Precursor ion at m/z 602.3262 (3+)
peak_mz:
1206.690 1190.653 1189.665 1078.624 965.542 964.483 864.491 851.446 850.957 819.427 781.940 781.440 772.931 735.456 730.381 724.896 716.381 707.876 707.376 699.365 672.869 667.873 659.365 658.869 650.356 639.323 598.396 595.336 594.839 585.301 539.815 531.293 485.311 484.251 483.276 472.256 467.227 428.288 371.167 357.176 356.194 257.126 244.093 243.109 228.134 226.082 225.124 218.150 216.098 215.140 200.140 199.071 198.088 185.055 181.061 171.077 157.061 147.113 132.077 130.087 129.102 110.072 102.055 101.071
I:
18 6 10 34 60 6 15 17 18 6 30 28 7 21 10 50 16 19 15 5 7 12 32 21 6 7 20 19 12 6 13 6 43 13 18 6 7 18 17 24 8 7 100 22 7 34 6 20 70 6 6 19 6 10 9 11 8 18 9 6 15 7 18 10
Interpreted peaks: 101.071 = immonium Q, 102.055 = immonium E, 110.072 = immonium H, 129.102 = y1-H2O, 130.087 = y1-NH3, 147.113 = y1, 200.140 = y2-H2O, 215.140 = internal IT, 216.098 = a2, 218.150 = y2, 226.082 = b2-H2O, 228.134 = internal IN, 243.109 = internal NQ, 244.093 = b2, 257.126 = internal QQ, 356.194 = internal INQ, 357.176 = b3, 371.167 = internal NQQ, 428.288 = y4, 483.276 = y9^2, 484.251 = internal INQQ, 485.311 = y5, 539.815 = y10^2, 594.839 = y11-H2O^2, 595.336 = y11-NH3^2, 598.396 = y6, 658.869 = y12-H2O^2, 659.365 = y12-NH3^2, 667.873 = y12^2, 716.381 = y13-NH3^2, 724.896 = y13^2, 735.456 = y7, 772.931 = y14-NH3^2, 781.440 = y14^2, 781.940 = y14^2 isotope, 864.491 = y8, 965.542 = y9, 1078.624 = y10, 1189.665 = y11-NH3, 1206.690 = y11
First choice: NEINQQITEHIGPIAK 99%
Mods: none | Chemical formula: C78H129N23O26 | Error: +4.9 ppm | Bond coverage: 13 of 15 | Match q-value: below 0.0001 | Protein's organism: Cellulophaga lytica | Neutral mass: 1803.957 Da

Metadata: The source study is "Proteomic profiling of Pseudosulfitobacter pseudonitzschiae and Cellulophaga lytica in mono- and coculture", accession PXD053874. Organisms in this study: Cellulophaga lytica and Pseudosulfitobacter pseudonitzschiae. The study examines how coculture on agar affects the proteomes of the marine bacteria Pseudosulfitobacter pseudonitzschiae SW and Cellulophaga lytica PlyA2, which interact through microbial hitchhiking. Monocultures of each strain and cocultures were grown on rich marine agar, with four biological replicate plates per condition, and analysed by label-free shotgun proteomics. Conditions of this sample: material: cells from agar colonies; medium: RMAR agar (1.2% agar). Enzyme used for proteolysis: trypsin. Precursors were fragmented using HCD; instrument: Orbitrap Exploris 480.